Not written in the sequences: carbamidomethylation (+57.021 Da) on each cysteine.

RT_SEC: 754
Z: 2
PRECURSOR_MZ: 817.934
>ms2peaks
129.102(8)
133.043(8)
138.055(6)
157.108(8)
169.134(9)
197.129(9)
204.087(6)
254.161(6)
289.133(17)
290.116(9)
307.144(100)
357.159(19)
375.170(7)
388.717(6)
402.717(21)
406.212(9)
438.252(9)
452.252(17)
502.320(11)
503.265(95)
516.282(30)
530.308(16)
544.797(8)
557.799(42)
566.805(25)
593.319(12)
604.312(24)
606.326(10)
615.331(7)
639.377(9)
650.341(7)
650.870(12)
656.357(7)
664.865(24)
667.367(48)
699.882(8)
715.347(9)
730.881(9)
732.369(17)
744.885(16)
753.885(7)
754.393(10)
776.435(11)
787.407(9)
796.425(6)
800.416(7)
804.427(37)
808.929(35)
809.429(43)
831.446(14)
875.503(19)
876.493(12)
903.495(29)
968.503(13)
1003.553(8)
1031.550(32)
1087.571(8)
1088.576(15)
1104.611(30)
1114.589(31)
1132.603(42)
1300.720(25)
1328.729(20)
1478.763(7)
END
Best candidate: RPYIHHVQTPVCK (99%)
Modified residues: only the fixed ones; Calculated monoisotopic mass: 1633.8511 Da; Measured neutral mass: 1633.853 Da
Assigned peaks: 129.102 = y1-H2O, 133.043 = imm. C(cam), 169.134 = int(PV-CO), 197.129 = int(PV), 254.161 = b2, 289.133 = y2-H2O, 290.116 = y2-NH3, 307.144 = y2, 357.159 = int(PVC), 402.717 = b6^2, 406.212 = y3, 452.252 = b7^2, 503.265 = y4, 516.282 = b8^2, 530.308 = b4, 557.799 = b9-H2O^2, 566.805 = b9^2, 604.312 = y5, 606.326 = b10-H2O^2, 615.331 = b10^2, 639.377 = a5, 650.341 = b5-NH3, 656.357 = b11-NH3^2, 664.865 = b11^2, 667.367 = b5, 715.347 = y6-NH3, 730.881 = y12-H2O^2, 732.369 = y6, 744.885 = b12^2, 776.435 = a6, 787.407 = b6-NH3, 804.427 = b6, 808.929 = p-H2O^2, 809.429 = p-H2O^2+i, 831.446 = y7, 875.503 = a7, 903.495 = b7, 968.503 = y8, 1003.553 = a8, 1031.550 = b8, 1104.611 = a9, 1114.589 = b9-H2O, 1132.603 = b9, 1328.729 = b11, 1478.763 = y12

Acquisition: The peptides come from proteins digested with trypsin. MS/MS fragmentation: HCD.